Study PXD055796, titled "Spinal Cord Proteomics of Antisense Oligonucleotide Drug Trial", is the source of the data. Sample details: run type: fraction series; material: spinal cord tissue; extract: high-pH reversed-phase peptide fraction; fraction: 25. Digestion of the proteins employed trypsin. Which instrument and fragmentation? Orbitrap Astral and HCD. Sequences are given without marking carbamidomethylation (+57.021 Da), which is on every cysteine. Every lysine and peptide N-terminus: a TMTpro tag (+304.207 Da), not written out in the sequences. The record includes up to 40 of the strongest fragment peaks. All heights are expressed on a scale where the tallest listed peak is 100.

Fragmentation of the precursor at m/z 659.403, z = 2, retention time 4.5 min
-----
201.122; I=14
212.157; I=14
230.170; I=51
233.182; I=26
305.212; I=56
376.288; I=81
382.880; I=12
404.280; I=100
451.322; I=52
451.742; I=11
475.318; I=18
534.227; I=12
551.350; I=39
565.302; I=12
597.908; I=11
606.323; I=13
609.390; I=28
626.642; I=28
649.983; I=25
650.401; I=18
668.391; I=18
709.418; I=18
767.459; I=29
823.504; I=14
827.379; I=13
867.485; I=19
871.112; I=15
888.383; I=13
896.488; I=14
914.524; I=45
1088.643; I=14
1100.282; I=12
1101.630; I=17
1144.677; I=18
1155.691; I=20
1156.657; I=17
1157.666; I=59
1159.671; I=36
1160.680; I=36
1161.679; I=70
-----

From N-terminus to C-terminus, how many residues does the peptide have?
Length: 7 residues.

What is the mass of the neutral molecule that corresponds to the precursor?
The value is 1316.791 Da, the product of (m/z − 1.00728) and 2.

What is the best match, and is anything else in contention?
- VFGTTGK [probable]

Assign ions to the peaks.
305.212 -> cleaved tag; 376.288 -> a(1); 404.280 -> b(1); 451.322 -> y(1); 551.350 -> b(2); 609.390 -> y(3); 650.401 -> parent-18^2; 709.418 -> b(4); 767.459 -> y(5); 867.485 -> b(6); 914.524 -> y(6)

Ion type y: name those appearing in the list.
y1, y3, y5 and y6.